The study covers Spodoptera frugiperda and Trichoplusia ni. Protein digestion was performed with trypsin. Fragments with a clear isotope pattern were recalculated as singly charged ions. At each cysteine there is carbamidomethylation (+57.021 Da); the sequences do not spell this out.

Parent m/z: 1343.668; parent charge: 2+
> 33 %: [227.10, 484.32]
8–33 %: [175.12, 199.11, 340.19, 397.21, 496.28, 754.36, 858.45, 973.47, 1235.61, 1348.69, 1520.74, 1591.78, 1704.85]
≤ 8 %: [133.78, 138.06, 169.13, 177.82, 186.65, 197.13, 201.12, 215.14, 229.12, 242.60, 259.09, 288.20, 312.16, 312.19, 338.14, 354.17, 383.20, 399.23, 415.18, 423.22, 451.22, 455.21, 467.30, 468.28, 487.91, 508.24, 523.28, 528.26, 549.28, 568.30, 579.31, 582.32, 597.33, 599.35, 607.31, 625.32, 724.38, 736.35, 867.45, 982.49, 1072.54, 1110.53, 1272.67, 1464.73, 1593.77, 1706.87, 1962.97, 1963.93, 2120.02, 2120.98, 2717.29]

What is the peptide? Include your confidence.
VEPEIGVEELAGDIYVDCVDPVIR
Chance of being right: 99%
Runners-up: n/a

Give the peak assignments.
175.12 [y1], 288.20 [y2], 484.32 [y4], 599.35 [y5], 858.45 [y7], 973.47 [y8], 1072.54 [y9], 1235.61 [y10], 1348.69 [y11], 1520.74 [y13], 1591.78 [y14], 1704.85 [y15], 1962.97 [y17], 229.12 [b2], 455.21 [b4], 568.30 [b5], 625.32 [b6], 724.38 [b7], 982.49 [b9], 467.30 [y4-NH3], 582.32 [y5-NH3], 607.31 [b6-H2O], 201.12 [a2], 169.13 [internal-PV-CO], 197.13 [internal-PV], 199.11 [internal-EP-CO], 227.10 [internal-EP], 259.09 [internal-EE], 312.16 [internal-VDP], 340.19 [internal-PEI], 397.21 [internal-PEIG], 399.23 [internal-EIGV], 415.18 [internal-GVEE], 496.28 [internal-PEIGV]

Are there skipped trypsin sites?
No missed sites.

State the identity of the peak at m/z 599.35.
m/z 599.35 is identified as y5, representing the last 5 residues (DPVIR), charge 1+.